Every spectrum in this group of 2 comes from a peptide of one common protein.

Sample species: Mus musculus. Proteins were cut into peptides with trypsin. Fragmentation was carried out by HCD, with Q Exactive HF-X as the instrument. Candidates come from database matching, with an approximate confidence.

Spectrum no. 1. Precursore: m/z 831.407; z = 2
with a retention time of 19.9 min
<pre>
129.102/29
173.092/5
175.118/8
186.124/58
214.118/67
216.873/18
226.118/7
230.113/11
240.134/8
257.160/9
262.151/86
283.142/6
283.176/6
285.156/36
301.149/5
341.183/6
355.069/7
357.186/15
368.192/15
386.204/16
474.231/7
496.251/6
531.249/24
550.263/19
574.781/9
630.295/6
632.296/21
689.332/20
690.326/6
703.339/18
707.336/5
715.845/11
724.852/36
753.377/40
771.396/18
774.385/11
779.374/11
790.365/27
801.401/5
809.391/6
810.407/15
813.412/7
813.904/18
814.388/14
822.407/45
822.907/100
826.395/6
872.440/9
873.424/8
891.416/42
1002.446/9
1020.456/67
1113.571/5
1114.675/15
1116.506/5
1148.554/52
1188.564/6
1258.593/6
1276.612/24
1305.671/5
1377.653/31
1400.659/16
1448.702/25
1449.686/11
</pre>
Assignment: NVATQKETSATGPDSR, probability 99%
Annotated peaks: 822.91 (precursor-NH3++), 262.15 (y2), 1020.46 (y10), 214.12 (b2), 186.12 (a2), 1148.55 (y11), 822.41 (precursor-H2O++), 891.42 (y9), 753.38 (b7-H2O), 285.16 (b3), 724.85 (y14++), 1377.65 (y13), 790.37 (y8), 1448.70 (y14), 531.25 (y5), 1276.61 (y12), 632.30 (y6), 689.33 (y13++), 771.40 (b7), 703.34 (y7), 386.20 (b4), 1400.66 (b14), 368.19 (b4-H2O), 230.11 (internal TQ), 774.39 (y15++), 715.85 (y14-H2O++), 574.78 (y11++), 257.16 (a3), 1002.45 (y10-H2O), 872.44 (b8), 175.12 (y1), 474.23 (y4), 630.30 (y12-NH3++), 496.25 (b5-H2O), 1258.59 (y12-H2O), 283.14 (internal ATQ-H2O), 301.15 (internal ATQ), 173.09 (internal AT)

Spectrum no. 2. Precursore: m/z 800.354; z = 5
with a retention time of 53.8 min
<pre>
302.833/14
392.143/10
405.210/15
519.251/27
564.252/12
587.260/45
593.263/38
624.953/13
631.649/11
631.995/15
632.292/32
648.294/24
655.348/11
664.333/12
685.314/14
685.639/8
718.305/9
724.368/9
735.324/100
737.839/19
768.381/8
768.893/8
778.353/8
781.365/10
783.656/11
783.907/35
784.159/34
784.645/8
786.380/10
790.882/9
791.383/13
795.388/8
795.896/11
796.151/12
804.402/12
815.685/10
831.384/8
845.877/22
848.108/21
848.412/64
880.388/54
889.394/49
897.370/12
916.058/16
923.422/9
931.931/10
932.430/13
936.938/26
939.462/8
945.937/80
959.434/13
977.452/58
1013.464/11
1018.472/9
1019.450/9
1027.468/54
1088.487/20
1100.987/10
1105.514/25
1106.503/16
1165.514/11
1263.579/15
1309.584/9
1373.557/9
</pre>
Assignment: HLNSTQSHRSDPNSESLYFEDEDGFQELSENGNSK, probability 99%
Annotated peaks: 735.32 (y7), 945.94 (b17++), 848.41 (y8), 977.45 (y9), 880.39 (b16-H2O++), 1027.47 (b18++), 889.39 (b16++), 593.26 (b16+++), 632.29 (b11++), 519.25 (y5), 936.94 (b17-H2O++), 1105.51 (y10), 648.29 (y6), 845.88 (b15++), 1088.49 (b28+++), 737.84 (b13++), 916.06 (b24+++), 405.21 (y4), 1263.58 (b11), 685.31 (b18+++), 959.43 (y9-H2O), 564.25 (b15+++), 1165.51 (b20++), 1100.99 (b19++), 781.37 (b14++), 392.14 (internal FED), 815.69 (b21+++), 718.31 (y7-NH3), 1309.58 (y12), 1018.47 (b18-H2O++), 831.38 (y8-NH3)

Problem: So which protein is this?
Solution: Selenocysteine insertion sequence-binding protein 2-like (Secisbp2l, Q6A098).

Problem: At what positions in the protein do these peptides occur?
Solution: NVATQKETSATGPDSR (193-208), HLNSTQSHRSDPNSESLYFEDEDGFQELSENGNSK (370-404).

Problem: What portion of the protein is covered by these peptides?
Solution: 51 of its 1086 residues (5%).